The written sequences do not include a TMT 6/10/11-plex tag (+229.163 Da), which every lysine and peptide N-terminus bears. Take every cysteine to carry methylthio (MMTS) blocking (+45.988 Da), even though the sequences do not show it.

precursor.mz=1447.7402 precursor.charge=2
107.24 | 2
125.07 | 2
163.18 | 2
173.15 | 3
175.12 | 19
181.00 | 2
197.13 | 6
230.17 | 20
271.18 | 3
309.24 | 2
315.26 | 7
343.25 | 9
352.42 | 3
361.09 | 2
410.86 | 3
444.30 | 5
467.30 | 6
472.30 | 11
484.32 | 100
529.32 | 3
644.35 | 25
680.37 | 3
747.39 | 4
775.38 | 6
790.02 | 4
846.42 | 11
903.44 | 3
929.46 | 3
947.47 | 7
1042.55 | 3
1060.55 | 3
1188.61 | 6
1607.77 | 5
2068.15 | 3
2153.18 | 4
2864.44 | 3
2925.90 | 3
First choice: LEGDMATIQVYEETSGVSVGDPVLR
Conf.: almost certain, 99%
Chemical formula: C122[13C]4H205N30[15N]O44S
Monoisotopic mass: 2893.4582 Da
Explained intensity: 84%
Bond coverage: 11 of 24
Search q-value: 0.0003
From protein: V-type proton ATPase catalytic subunit A (ATP6V1A, G1SR29)
Protein's organism: Oryctolagus cuniculus
Observed mass: 2893.466 Da
Fragment assignments:
484.32  y4
644.35  b4
230.17  tag ion
175.12  y1
846.42  b6
472.30  b2
343.25  b1
315.26  a1
947.47  b7
467.30  y4-NH3
1188.61  b9
775.38  b5
197.13  PV internal
444.30  a2
747.39  a5
1060.55  b8
929.46  b7-H2O
529.32  b3
1042.55  b8-H2O
271.18  y2-NH3

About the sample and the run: The sample was taken from Oryctolagus cuniculus. Experimental condition: strain: New Zealand White; material: left ventricular myocardium; tmt channels: daunorubicin-treated and saline control, 3 animals each. Cleavage enzyme: trypsin. Fragmentation was carried out by HCD, with Q Exactive as the instrument.